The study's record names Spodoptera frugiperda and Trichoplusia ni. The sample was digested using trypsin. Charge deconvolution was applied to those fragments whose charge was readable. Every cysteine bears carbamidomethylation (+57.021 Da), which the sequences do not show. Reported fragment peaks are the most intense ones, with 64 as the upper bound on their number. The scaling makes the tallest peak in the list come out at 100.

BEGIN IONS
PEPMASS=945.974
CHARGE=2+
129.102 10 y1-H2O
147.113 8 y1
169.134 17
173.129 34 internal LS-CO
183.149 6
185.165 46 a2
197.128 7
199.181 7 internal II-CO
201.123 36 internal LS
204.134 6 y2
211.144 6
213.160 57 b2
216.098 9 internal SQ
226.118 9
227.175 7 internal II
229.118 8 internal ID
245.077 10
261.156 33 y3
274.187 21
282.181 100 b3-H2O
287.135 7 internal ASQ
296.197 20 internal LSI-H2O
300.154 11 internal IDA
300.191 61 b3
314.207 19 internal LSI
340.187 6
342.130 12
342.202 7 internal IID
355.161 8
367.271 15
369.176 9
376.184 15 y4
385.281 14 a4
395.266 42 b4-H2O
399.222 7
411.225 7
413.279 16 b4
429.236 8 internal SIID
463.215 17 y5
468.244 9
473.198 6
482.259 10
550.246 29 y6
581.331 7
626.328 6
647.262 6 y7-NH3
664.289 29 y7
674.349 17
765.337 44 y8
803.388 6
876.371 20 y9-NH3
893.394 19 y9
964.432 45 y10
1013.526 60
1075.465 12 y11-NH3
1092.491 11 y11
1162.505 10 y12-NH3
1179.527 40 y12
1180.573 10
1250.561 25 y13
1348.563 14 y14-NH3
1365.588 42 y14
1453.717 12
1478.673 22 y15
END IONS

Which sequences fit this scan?
1. VLSIIDASQAQTNSSDGGK [99%]

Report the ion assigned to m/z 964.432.
The signal at m/z 964.432 corresponds to y10, namely the last 10 residues (AQTNSSDGGK), charge 1+.